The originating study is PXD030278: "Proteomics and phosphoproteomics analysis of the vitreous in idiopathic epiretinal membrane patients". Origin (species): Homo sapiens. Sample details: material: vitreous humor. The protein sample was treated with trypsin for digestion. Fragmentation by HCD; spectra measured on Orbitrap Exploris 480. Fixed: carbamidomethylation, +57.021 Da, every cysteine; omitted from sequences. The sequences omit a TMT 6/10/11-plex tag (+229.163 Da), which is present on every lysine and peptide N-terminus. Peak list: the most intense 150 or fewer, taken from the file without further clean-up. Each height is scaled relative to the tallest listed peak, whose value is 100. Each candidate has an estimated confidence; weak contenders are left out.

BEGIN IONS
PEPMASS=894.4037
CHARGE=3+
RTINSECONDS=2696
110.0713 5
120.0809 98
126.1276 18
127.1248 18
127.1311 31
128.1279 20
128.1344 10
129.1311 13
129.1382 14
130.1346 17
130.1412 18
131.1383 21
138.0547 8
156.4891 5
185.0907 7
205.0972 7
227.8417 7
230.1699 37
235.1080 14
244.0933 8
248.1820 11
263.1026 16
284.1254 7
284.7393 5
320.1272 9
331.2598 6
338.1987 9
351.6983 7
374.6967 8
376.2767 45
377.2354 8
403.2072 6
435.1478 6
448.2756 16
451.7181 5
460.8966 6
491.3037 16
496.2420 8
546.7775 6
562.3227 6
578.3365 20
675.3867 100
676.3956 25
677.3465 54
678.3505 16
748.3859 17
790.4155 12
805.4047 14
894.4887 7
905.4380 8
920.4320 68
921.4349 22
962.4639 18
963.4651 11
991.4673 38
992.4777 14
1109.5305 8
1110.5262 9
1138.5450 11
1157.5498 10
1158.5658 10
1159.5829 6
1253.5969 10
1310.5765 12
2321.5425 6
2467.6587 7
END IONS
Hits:
1. FAGGDAGDAFDGFDFGDDPSDK (99%)
Modifications: only the fixed ones; Formula: C113[13C]8H167N25[15N]2O42; Theoretical neutral mass: 2680.1971 Da; Error: -2.9 ppm; Share of listed intensity explained: 85%; Cleavages seen: 18 of 21; Organism: Homo sapiens; Observed mass: 2680.189 Da; Stretches of unproven order: D11-G12, F13-D14
Matched peaks:
Imm-F 120.0809
reporter 126.1276
reporter 127.1248
reporter 127.1311
reporter 128.1279
reporter 128.1344
reporter 129.1311
reporter 129.1382
reporter 130.1346
reporter 130.1412
reporter 131.1383
internal-PS 185.0907
internal-GF 205.0972
intact tag 230.1699
internal-FD-CO 235.1080
internal-GDA 244.0933
internal-FD 263.1026
internal-FDG 320.1272
y4++ 338.1987
y1 376.2767
b1 377.2354
b2 448.2756
y2 491.3037
b4 562.3227
y3 578.3365
y4 675.3867
y4 M+1 676.3956
b5 677.3465
b5 M+1 678.3505
b6 748.3859
y5 790.4155
b7 805.4047
y6 905.4380
b8 920.4320
b8 M+1 921.4349
y7 962.4639
y7 M+1 963.4651
b9 991.4673
b9 M+1 992.4777
y8 1109.5305
y8 M+1 1110.5262
b10 1138.5450
b12 1310.5765